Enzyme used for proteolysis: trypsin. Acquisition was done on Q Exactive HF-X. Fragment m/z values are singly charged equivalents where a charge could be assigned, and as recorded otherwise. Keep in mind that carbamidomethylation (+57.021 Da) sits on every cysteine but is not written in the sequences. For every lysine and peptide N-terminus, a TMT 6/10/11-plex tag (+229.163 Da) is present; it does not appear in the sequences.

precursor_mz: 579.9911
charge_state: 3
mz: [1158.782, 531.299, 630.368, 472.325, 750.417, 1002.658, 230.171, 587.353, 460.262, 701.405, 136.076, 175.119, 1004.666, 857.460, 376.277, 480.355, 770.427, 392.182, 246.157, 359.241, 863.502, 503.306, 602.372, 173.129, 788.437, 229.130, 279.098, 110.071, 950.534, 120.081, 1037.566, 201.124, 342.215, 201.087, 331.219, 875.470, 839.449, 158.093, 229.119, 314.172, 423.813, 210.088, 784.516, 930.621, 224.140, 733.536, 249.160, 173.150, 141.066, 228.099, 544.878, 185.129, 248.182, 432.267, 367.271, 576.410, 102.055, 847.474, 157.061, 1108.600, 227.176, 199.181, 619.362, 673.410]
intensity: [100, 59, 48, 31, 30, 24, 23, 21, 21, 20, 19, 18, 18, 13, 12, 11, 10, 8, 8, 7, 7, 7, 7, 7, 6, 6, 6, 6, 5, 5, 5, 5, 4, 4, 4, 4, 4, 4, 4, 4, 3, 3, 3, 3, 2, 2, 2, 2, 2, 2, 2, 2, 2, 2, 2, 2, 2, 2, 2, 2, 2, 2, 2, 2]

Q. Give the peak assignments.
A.
- 175.119: y1 +R
- 246.157: y2 +A
- 359.241: y3 +L
- 472.325: y4 +I
- 587.353: y5 +D
- 750.417: y6 +Y
- 863.502: y7 +L
- 950.534: y8 +S
- 1037.566: y9 +S
- 1108.600: y10 +A
- 331.219: b1 +T
- 460.262: b2 +E
- 531.299: b3 +A
- 630.368: b4 +V
- 701.405: b5 +A
- 788.437: b6 +S
- 875.470: b7 +S
- 158.093: y1-NH3
- 229.130: y2-NH3
- 342.215: y3-NH3
- 770.427: b6-H2O
- 857.460: b7-H2O
- 432.267: a2
- 503.306: a3
- 602.372: a4
- 673.410: a5
- 847.474: a7
- 173.129: internal-SL-CO
- 185.129: internal-LA
- 199.181: internal-IL-CO
- 201.087: internal-EA
- 201.124: internal-SL
- 227.176: internal-IL
- 229.119: internal-DI
- 279.098: internal-YD
- 392.182: internal-LYD
- 102.055: imm(E)
- 136.076: imm(Y)
- 230.171: intact tag

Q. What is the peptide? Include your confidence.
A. TEAVASSLYDILAR (confidence 99%)

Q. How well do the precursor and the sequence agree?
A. +0.2 ppm, based on a calculated m/z of 579.9910.

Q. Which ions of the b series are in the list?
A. b1, b2, b3, b4, b5, b6 and b7.

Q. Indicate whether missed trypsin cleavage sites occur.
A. Count: 0.